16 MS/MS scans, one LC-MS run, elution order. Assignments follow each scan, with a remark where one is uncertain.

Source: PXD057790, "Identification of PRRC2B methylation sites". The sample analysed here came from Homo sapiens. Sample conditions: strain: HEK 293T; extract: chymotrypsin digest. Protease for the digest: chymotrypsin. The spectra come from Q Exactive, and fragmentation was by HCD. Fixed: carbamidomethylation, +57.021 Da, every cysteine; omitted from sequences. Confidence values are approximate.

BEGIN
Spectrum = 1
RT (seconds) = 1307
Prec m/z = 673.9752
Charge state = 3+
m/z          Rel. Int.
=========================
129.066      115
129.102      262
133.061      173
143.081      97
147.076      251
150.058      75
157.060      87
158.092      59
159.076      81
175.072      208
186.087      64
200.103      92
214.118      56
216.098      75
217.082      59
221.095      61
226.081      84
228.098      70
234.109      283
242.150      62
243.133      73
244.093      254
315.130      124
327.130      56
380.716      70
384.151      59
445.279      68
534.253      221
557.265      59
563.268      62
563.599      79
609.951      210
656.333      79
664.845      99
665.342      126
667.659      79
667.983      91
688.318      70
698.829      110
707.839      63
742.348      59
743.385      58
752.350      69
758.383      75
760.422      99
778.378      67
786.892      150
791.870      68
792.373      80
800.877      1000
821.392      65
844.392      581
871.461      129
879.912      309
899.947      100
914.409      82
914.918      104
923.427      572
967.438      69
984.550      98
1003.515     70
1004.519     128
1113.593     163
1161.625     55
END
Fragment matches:
- y5, 760.422
- y5^2, 380.716
- y7 +QD, 1003.515
- y10^2 +EQD, 688.318
- y11^2 +Q, 752.350
- y12^2 +P, 800.877
- y13^2 +S, 844.392
- y14^2 +A, 879.912
- y15^2 +S, 923.427
- b2 +SS, 175.072
- y3-NH3^2, 216.098
- y12-H2O^2, 791.870
- y15-NH3^2, 914.918
- b2-H2O, 157.060
- b3-H2O, 244.093
- b4-H2O, 315.130
- a2, 147.076
- a3, 234.109
- internal SA, 159.076
- y12-H2O^2 13C, 792.373
Interpretation: SSSASPQEQDQDRRKDW (99%)
Theoretical neutral mass: 2018.9042 Da
Error: -0.2 ppm
Bond coverage: 8 of 16
From protein: DNA-directed RNA polymerase, mitochondrial (POLRMT, O00411)
Specificity: one end was not made by the enzyme

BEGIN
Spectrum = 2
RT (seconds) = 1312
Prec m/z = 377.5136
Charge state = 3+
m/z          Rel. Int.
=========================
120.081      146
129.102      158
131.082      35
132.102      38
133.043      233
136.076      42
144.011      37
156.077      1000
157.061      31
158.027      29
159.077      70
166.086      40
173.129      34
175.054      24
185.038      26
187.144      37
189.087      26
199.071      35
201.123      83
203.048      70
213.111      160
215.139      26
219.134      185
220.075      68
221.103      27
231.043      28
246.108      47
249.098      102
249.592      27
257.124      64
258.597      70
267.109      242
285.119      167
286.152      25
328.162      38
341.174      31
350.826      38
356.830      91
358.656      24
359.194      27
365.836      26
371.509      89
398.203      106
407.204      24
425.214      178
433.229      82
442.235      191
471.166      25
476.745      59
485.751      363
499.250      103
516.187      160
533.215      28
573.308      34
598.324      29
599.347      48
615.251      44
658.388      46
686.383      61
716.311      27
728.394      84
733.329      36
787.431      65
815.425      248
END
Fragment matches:
- y1 +H, 156.077
- y2 +E, 285.119
- y3 +I, 398.203
- y4 +T, 499.250
- y5 +V, 598.324
- y7^2 +ER, 442.235
- y8^2 +S, 485.751
- b4, 533.215
- b4^2, 267.109
- b6 +VT, 733.329
- y7-H2O^2, 433.229
- y8-H2O^2, 476.745
- b4-NH3, 516.187
- b4-NH3^2, 258.597
- b5-NH3, 615.251
- b6-NH3^2, 358.656
- a1, 133.043
- a2, 220.075
- p-H2O^3, 371.509
- internal VT-CO, 173.129
- internal TI-CO, 187.144
- internal VT, 201.123
- internal TI, 215.139
- internal ER, 286.152
Interpretation: CSERVTIEH (99%)
Theoretical neutral mass: 1129.5186 Da
Error: +0.3 ppm
Bond coverage: 7 of 8
From protein: Serine/arginine-rich splicing factor 5 (SRSF5, Q13243)
Specificity: one end was not made by the enzyme

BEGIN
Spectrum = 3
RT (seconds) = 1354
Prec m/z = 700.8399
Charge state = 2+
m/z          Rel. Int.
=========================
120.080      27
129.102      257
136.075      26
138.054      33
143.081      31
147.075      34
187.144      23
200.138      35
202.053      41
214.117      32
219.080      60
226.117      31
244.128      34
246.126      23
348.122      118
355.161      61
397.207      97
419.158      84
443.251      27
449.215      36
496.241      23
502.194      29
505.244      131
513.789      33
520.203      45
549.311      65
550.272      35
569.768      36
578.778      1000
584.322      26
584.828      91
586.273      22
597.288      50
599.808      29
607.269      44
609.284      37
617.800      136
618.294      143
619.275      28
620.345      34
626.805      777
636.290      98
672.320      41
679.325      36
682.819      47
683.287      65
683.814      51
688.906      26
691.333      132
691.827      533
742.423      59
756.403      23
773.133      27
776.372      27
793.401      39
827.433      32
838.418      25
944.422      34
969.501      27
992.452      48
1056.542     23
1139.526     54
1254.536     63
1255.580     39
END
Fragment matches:
- y4, 550.272
- y6 +SR, 793.401
- y6^2, 397.207
- y8^2 +SE, 505.244
- y9^2 +F, 578.778
- y10^2 +D, 636.290
- b2 +KD, 244.128
- b5 +FSE, 607.269
- b10^2, 617.800
- y6-NH3, 776.372
- y8-NH3, 992.452
- y8-H2O^2, 496.241
- y9-NH3, 1139.526
- y9-H2O^2, 569.768
- y10-NH3, 1254.536
- b2-H2O, 226.117
- b10-NH3^2, 609.284
- p-H2O^2, 691.333
- p-NH3^2, 691.827
- imm. F, 120.080
Interpretation: KDFSESRNNRF at M+1 (99%)
Theoretical neutral mass: 1398.6640 Da
Bond coverage: 6 of 10
From protein: Heterogeneous nuclear ribonucleoprotein L (HNRNPL, P14866)

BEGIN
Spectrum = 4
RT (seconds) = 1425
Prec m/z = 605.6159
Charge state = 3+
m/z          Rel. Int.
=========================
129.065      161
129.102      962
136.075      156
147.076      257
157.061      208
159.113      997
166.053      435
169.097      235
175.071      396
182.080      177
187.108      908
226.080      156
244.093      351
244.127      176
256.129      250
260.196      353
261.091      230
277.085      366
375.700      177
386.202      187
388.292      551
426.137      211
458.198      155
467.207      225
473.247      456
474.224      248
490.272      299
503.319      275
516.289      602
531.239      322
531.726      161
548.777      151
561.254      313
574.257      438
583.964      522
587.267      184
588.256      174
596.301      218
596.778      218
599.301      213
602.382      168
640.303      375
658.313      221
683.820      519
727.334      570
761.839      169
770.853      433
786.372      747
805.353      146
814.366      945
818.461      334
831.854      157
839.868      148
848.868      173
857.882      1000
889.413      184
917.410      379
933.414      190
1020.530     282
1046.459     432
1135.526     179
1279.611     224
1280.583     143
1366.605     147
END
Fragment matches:
- y2 +KL, 260.196
- y3 +K, 388.292
- y4 +D, 503.319
- y5 +V, 602.382
- y7 +SE, 818.461
- y9 +SD, 1020.530
- y12 +GSD, 1279.611
- y12^2, 640.303
- y13^2 +S, 683.820
- y14^2 +S, 727.334
- y15^2 +S, 770.853
- y16^2 +S, 814.366
- y17^2 +S, 857.882
- b2 +VS, 187.108
- y15-H2O^2, 761.839
- y16-H2O^2, 805.353
- y17-H2O^2, 848.868
- b2-H2O, 169.097
- b3-H2O, 256.129
- a2, 159.113
- internal SS-CO, 147.076
- internal SS-H2O, 157.061
- internal SS, 175.071
- internal DK, 244.127
Interpretation: VSSSSSGSDSDSEVDKKL at M+1 (99%)
Theoretical neutral mass: 1812.8225 Da
Bond coverage: 12 of 17
From protein: Activated RNA polymerase II transcriptional coactivator p15 (SUB1, P53999)

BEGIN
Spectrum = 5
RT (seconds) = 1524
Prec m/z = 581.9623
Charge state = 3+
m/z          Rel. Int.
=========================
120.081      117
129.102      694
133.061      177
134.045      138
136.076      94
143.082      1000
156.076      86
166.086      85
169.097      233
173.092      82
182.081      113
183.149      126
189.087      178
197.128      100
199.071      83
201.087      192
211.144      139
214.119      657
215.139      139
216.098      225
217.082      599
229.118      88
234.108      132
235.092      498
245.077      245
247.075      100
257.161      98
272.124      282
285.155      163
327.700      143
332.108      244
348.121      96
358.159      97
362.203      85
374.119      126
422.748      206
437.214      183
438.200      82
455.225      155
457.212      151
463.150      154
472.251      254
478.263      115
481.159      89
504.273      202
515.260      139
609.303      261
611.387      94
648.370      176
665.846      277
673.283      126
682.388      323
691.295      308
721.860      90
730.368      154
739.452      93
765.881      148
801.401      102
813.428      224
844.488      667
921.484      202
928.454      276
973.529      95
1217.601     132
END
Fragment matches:
- y2 +QS, 234.108
- y3 +K, 362.203
- y6 +SKA, 648.370
- y8 +PV, 844.488
- y8^2, 422.748
- y9 +E, 973.529
- y11 +DE, 1217.601
- y11^2, 609.303
- y12^2 +I, 665.846
- y13^2 +E, 730.368
- y14^2 +A, 765.881
- y15^2 +A, 801.401
- b2 +AA, 143.082
- b3 +A, 214.119
- b4 +A, 285.155
- y2-H2O, 216.098
- y2-NH3, 217.082
- y3-NH3^2, 173.092
- y9-H2O^2, 478.263
- y13-NH3^2, 721.860
- a4, 257.161
- internal PV, 197.128
- internal AE, 201.087
- internal ID, 229.118
- internal DE, 245.077
- internal AAE, 272.124
- internal EID, 358.159
- internal DEE, 374.119
- internal PVSKAK, 611.387
Interpretation: AAAAEIDEEPVSKAKQS (99%)
Theoretical neutral mass: 1742.8687 Da
Error: -2.1 ppm
Bond coverage: 10 of 16
From protein: Nascent polypeptide-associated complex subunit alpha (NACA, Q13765)
Specificity: one end was not made by the enzyme

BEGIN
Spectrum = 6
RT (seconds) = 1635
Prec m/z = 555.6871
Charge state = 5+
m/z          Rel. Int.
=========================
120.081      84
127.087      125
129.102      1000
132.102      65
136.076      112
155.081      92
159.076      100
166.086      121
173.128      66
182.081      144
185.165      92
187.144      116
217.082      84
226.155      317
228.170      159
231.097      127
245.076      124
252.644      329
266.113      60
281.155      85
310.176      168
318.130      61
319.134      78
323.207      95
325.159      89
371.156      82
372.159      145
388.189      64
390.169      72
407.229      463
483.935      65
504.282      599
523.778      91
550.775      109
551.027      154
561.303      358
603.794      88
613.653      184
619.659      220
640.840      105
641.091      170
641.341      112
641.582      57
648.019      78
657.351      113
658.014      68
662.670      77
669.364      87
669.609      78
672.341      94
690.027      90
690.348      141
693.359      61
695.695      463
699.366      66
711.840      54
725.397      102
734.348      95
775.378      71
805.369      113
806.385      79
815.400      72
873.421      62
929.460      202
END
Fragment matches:
- y1 +Y, 182.081
- y2 +K, 310.176
- y3 +P, 407.229
- y4 +P, 504.282
- y4^2, 252.644
- y5 +G, 561.303
- y5^2, 281.155
- y6 +E, 690.348
- y7 +D, 805.369
- b2 +VK, 228.170
- b6, 699.366
- b16^3, 619.659
- b17^3 +L, 657.351
- b18^3 +D, 695.695
- y6-H2O, 672.341
- internal PPK, 323.207
- imm. Y, 136.076
Interpretation: VKLNEDKPKETKSEETLDEGPPKY (90%)
Theoretical neutral mass: 2773.4022 Da
Error: -1.1 ppm
Bond coverage: 10 of 23
From protein: Peptidyl-prolyl cis-trans isomerase FKBP3 (FKBP3, Q00688)
Specificity: one end was not made by the enzyme

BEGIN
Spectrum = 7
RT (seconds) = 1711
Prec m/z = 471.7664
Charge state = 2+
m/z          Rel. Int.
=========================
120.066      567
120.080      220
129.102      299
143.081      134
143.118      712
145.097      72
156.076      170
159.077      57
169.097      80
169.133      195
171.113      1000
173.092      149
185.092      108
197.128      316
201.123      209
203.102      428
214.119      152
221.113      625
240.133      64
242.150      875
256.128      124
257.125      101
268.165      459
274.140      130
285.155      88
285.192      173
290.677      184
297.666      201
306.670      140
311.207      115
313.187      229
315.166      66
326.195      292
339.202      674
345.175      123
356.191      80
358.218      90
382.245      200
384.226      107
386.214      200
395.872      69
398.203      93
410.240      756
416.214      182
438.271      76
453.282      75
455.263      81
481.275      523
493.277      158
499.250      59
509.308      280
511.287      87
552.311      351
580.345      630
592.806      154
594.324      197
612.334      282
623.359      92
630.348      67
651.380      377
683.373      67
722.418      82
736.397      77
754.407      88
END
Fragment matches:
- y1 +T, 120.066
- y2 +T, 221.113
- y7, 630.348
- b2 +VA, 171.113
- b3 +A, 242.150
- b4 +A, 313.187
- b5 +P, 410.240
- b6 +V, 509.308
- b7 +A, 580.345
- b8 +A, 651.380
- b9 +A, 722.418
- y2-H2O, 203.102
- y3-H2O, 274.140
- y4-H2O, 345.175
- y5-H2O, 416.214
- y7-H2O, 612.334
- y8-H2O, 683.373
- y9-H2O, 754.407
- a2, 143.118
- a4, 285.192
- a5, 382.245
- internal AA, 143.081
- internal AT-CO, 145.097
- internal AP, 169.097
- internal PV-CO, 169.133
- internal AT, 173.092
- internal PV, 197.128
- internal AAA, 214.119
- internal AAP, 240.133
- internal APV, 268.165
- internal AAAT, 315.166
- internal AAPV, 339.202
- internal PVAAAT, 511.287
Interpretation: VAAAPVAAATT (99%)
Theoretical neutral mass: 941.5182 Da
Error: +0.1 ppm
Bond coverage: 9 of 10
From protein: Large ribosomal subunit protein uL10 (RPLP0, P05388)
Specificity: one end was not made by the enzyme

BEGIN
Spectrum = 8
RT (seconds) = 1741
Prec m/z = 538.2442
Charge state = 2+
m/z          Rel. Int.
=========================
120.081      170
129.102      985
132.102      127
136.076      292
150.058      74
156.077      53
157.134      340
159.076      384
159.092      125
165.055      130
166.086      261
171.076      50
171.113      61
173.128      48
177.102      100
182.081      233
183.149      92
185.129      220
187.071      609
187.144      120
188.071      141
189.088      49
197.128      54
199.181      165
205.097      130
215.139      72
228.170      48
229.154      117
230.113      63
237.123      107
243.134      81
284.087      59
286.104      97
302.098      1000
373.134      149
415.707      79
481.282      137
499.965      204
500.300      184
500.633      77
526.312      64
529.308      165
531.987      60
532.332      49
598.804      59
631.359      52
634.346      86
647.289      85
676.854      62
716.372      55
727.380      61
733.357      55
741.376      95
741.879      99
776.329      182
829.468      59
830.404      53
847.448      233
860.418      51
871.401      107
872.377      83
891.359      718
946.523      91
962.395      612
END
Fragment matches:
- y1 +W, 205.097
- y5, 647.289
- y6 +E, 776.329
- y7 +D, 891.359
- y8 +A, 962.395
- b2 +IA, 185.129
- a2, 157.134
- imm. W, 159.092
Interpretation: IADEDRGNW (99%)
Theoretical neutral mass: 1074.4730 Da
Error: +0.8 ppm
Bond coverage: 5 of 8
From protein: Eukaryotic translation initiation factor 3 subunit A (EIF3A, Q14152)
Specificity: one end was not made by the enzyme

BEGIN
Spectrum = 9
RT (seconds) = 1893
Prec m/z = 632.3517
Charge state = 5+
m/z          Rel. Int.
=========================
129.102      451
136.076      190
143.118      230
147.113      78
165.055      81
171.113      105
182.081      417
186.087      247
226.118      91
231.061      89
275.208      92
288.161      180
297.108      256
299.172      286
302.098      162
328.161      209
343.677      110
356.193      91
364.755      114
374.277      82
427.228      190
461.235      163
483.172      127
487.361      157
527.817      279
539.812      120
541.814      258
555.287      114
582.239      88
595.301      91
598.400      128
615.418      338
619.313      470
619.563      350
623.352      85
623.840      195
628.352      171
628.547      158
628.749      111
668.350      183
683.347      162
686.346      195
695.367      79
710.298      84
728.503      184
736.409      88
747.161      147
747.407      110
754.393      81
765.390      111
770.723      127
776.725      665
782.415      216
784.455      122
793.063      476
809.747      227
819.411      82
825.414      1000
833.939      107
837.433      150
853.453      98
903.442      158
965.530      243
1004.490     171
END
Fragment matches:
- y1 +K, 147.113
- y2 +K, 275.208
- y3 +V, 374.277
- y4 +I, 487.361
- y5 +Q, 615.418
- y6 +I, 728.503
- y6^2, 364.755
- b2 +GL, 171.113
- b7, 736.409
- b12^2, 623.352
- b19^3, 695.367
- b21^3 +ED, 776.725
- b22^3 +V, 809.747
- y1-H2O, 129.102
- a2, 143.118
Interpretation: GLSVKHNPQKVGKDHTLEDEDVIQIVKK at M+3 (90%)
Theoretical neutral mass: 3153.7146 Da
Bond coverage: 11 of 27
From protein: Developmentally-regulated GTP-binding protein 1 (DRG1, Q9Y295)

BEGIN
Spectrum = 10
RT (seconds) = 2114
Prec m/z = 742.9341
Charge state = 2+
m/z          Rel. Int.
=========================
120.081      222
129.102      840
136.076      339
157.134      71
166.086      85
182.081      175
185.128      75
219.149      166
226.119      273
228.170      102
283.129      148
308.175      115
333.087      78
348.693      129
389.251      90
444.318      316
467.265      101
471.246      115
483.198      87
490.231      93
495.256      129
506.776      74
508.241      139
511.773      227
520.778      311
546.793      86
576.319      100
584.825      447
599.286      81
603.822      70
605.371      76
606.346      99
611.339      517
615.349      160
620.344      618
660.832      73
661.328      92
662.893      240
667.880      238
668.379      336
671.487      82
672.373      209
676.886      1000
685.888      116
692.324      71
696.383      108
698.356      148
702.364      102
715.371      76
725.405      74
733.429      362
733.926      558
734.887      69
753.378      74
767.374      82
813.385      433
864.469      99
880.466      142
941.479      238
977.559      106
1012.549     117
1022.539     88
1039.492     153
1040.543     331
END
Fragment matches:
- y4, 444.318
- y6 +KV, 671.487
- b5, 599.286
- b6 +V, 698.356
- b7 +D, 813.385
- b8 +K, 941.479
- b8^2, 471.246
- b9 +V, 1040.543
- b9^2, 520.778
- b10^2 +K, 584.825
- b11^2 +A, 620.344
- b12^2 +L, 676.886
- b9-H2O, 1022.539
- b9-H2O^2, 511.773
- b11-H2O^2, 611.339
- b12-H2O^2, 667.880
- b12-NH3^2, 668.379
- a9, 1012.549
- p-H2O^2, 733.429
- p-NH3^2, 733.926
- internal AL-CO, 157.134
- internal AL, 185.128
- internal KV, 228.170
Interpretation: QNRAEVDKVKALL at M+1 (99%)
Theoretical neutral mass: 1482.8518 Da
Bond coverage: 8 of 12
From protein: ATP-dependent RNA helicase DHX30 (DHX30, Q7L2E3)

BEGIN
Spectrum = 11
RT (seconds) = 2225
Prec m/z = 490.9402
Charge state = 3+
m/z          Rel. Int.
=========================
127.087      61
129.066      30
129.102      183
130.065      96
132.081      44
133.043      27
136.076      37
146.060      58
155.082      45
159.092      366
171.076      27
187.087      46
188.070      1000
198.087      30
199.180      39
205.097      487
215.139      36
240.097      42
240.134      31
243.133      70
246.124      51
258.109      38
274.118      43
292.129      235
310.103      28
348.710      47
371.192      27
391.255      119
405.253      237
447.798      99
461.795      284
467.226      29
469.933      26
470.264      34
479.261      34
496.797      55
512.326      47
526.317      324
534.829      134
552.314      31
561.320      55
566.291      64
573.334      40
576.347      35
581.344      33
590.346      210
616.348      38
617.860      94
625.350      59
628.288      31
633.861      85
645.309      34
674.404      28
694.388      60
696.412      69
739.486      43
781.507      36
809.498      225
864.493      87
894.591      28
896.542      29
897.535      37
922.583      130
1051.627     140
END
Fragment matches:
- y1 +W, 205.097
- y2 +S, 292.129
- b2 +GP, 155.082
- b7, 696.412
- b7^2, 348.710
- b8 +I, 809.498
- b8^2, 405.253
- b9 +I, 922.583
- b9^2, 461.795
- b10 +E, 1051.627
- b10^2, 526.317
- b11^2 +Q, 590.346
- b12^2 +S, 633.861
- y1-H2O, 187.087
- y2-H2O, 274.118
- b11-H2O^2, 581.344
- b12-NH3^2, 625.350
- a2, 127.087
- a8, 781.507
- a9, 894.591
- internal IE-CO, 215.139
- internal EQ-H2O, 240.097
- internal IE, 243.133
- internal EQ, 258.109
- internal IEQ, 371.192
- imm. W, 159.092
Interpretation: GPKGRTVIIEQSW (99%)
Theoretical neutral mass: 1469.7991 Da
Error: -0.2 ppm
Bond coverage: 7 of 12
From protein: 60 kDa heat shock protein, mitochondrial (HSPD1, P10809)
Specificity: one end was not made by the enzyme

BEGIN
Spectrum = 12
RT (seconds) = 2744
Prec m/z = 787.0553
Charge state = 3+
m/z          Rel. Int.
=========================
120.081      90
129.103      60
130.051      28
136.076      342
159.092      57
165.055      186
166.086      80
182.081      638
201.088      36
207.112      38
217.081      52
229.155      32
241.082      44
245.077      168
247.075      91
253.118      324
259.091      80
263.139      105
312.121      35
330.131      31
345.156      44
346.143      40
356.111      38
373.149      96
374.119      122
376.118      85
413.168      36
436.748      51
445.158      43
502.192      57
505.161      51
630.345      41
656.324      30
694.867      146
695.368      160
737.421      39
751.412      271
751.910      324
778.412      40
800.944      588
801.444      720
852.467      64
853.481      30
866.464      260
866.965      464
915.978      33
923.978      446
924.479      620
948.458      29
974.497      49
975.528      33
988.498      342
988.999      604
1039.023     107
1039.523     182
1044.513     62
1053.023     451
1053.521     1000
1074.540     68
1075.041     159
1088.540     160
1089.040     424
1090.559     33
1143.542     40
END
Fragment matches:
- y1 +Y, 182.081
- y2 +A, 253.118
- b12^2, 630.345
- b13^2 +E, 694.867
- b14^2 +L, 751.412
- b15^2 +V, 800.944
- b16^2 +M, 866.464
- b17^2 +D, 923.978
- b18^2 +E, 988.498
- b19^2 +E, 1053.023
- b20^2 +A, 1088.540
- b19-NH3^2, 1044.513
- internal EEA-H2O, 312.121
- internal EEA, 330.131
- internal VMD, 346.143
- internal DEE-H2O, 356.111
- internal DEE, 374.119
- internal MDE, 376.118
- internal EGEE, 445.158
- internal MDEE, 505.161
- imm. Y, 136.076
- b13^2 13C, 695.368
- b14^2 13C, 751.910
- b15^2 13C, 801.444
- b16^2 13C, 866.965
- b17^2 13C, 924.479
- b18^2 13C, 988.999
- b19^2 13C, 1053.521
- b20^2 13C, 1089.040
Interpretation: LPGRGPPLREGEELVMDEEAY at M+2 (90%)
Theoretical neutral mass: 2356.1369 Da
Bond coverage: 9 of 20
From protein: Glutamate-rich WD repeat-containing protein 1 (GRWD1, Q9BQ67)

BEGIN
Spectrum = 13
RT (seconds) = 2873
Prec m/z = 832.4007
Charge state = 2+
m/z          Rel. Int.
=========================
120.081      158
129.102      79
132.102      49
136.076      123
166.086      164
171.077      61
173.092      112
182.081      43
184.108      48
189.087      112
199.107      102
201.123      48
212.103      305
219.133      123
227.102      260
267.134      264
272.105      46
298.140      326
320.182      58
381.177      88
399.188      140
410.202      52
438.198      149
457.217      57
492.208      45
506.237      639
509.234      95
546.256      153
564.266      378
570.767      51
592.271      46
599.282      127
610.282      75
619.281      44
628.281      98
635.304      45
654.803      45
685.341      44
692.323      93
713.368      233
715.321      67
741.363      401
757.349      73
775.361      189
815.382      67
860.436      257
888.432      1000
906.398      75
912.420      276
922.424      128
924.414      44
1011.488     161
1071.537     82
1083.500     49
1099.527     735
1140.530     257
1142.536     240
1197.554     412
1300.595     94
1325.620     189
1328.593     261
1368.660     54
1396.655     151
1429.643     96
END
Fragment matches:
- y1 +F, 166.086
- y2 +T, 267.134
- y5 +PEA, 564.266
- y7 +PN, 775.361
- y8 +F, 922.424
- b4, 457.217
- b6 +GN, 628.281
- b7 +I, 741.363
- b8 +F, 888.432
- b10 +PN, 1099.527
- b12 +PE, 1325.620
- b13 +A, 1396.655
- y5-H2O, 546.256
- y7-H2O, 757.349
- b12-NH3^2, 654.803
- a7, 713.368
- a8, 860.436
- a10, 1071.537
- a13, 1368.660
- internal PEA, 298.140
- internal PEAT, 399.188
- internal PNPE, 438.198
- internal PNPEA, 509.234
- internal PNPEAT, 610.282
- imm. F, 120.081
Interpretation: GRNEGNIFPNPEATF at M+1 (99%)
Theoretical neutral mass: 1661.7798 Da
Bond coverage: 8 of 14
From protein: FACT complex subunit SPT16 (SUPT16H, Q9Y5B9)

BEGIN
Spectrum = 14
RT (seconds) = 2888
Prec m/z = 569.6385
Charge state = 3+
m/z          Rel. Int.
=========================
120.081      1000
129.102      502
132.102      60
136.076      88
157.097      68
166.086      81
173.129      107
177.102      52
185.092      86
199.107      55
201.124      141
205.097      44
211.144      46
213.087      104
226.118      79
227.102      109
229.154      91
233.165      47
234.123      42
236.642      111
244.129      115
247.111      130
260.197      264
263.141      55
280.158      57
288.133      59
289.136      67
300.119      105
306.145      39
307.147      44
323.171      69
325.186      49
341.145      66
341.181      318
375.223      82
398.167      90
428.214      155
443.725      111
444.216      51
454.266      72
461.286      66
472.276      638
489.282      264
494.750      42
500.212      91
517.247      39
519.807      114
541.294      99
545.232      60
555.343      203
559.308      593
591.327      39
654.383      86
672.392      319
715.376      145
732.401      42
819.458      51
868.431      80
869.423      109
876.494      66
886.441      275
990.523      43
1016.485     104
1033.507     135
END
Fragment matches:
- y1 +L, 132.102
- y2 +K, 260.197
- y3 +D, 375.223
- y4 +P, 472.276
- y4^2, 236.642
- y5 +S, 559.308
- y5^2, 280.158
- y6 +L, 672.392
- y7 +F, 819.458
- y9 +NG, 990.523
- b4, 489.282
- b6 +PE, 715.376
- b8 +NG, 886.441
- b8^2, 443.725
- b9 +F, 1033.507
- y4-H2O, 454.266
- y5-H2O, 541.294
- y6-H2O, 654.383
- b2-NH3, 211.144
- b3-NH3, 325.186
- b8-H2O, 868.431
- b8-NH3, 869.423
- b9-NH3, 1016.485
- a4, 461.286
- internal SP-CO, 157.097
- internal LS-CO, 173.129
- internal GF-CO, 177.102
- internal SP, 185.092
- internal PE-CO, 199.107
- internal LS, 201.124
- internal GF, 205.097
- internal PD, 213.087
- internal PE, 227.102
- internal DK, 244.129
- internal SPD, 300.119
- internal PEN, 341.145
- internal PDK, 341.181
- internal PENG, 398.167
- internal SPDK, 428.214
- internal PENGF, 545.232
- imm. F, 120.081
Interpretation: KVNFPENGFLSPDKL at M+2 (99%)
Theoretical neutral mass: 1703.8883 Da
Bond coverage: 9 of 14
From protein: DnaJ homolog subfamily A member 1 (DNAJA1, P31689)

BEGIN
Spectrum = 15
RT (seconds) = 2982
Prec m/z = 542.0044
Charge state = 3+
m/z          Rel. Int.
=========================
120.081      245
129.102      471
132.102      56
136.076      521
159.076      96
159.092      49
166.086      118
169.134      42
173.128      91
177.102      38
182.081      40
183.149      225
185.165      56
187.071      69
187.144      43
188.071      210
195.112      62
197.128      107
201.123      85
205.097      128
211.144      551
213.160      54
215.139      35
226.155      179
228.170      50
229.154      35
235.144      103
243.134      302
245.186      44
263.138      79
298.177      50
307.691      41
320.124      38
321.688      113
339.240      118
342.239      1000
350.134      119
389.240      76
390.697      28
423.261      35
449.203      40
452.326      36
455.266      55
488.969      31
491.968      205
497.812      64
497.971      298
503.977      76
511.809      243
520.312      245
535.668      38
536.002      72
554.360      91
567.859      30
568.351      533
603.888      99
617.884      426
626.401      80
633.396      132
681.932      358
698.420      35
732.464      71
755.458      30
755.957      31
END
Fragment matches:
- y1 +L, 132.102
- y3 +KE, 389.240
- b5^2, 321.688
- b8^2 +PLG, 455.266
- b9^2 +I, 511.809
- b10^2 +I, 568.351
- b11^2 +V, 617.884
- b12^2 +K, 681.932
- y2-H2O, 243.134
- p-H2O^3, 535.668
- p-H2O^3 13C, 536.002
Interpretation: SRRLEPLGIIVKEL at M+1 (99%)
Theoretical neutral mass: 1621.9879 Da
Bond coverage: 7 of 13
From protein: Activating signal cointegrator 1 complex subunit 3 (ASCC3, Q8N3C0)

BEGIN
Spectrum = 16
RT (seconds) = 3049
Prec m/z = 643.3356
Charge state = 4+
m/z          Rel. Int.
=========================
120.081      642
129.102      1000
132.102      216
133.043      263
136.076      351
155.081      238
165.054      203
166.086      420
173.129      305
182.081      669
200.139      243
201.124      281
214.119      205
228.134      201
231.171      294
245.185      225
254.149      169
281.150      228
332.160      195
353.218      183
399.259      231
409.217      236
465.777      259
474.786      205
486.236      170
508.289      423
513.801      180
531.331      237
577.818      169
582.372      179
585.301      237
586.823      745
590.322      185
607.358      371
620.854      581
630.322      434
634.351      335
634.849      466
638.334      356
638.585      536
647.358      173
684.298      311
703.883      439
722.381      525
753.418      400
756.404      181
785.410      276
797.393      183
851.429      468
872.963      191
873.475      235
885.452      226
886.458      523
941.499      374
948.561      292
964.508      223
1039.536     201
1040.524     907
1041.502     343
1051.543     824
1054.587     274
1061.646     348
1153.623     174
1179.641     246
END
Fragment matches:
- y1 +Y, 182.081
- y3 +RA, 409.217
- y4 +V, 508.289
- y5 +V, 607.358
- y6 +D, 722.381
- y7 +E, 851.429
- y8 +L, 964.508
- y9 +S, 1051.543
- y10 +K, 1179.641
- y10^2, 590.322
- y12^2 +NI, 703.883
- y13^2 +V, 753.418
- b5, 647.358
- y15-NH3^2, 872.963
- b5-NH3, 630.322
- p-H2O^4, 638.334
- p-NH3^4, 638.585
- imm. C(cam), 133.043
- imm. Y, 136.076
Interpretation: QYKNICQQVNIKSLEDVVRAY at M+2 (65%); else QYKN[+0.9840]ICQQVNIKSLEDVVRAY at M+1 (10%); else QYKNICQQ[+0.9840]VNIKSLEDVVRAY at M+1 (10%); else QYKNICQ[+0.9840]QVNIKSLEDVVRAY at M+1 (10%)
From protein: Eukaryotic translation initiation factor 3 subunit A (EIF3A, Q14152)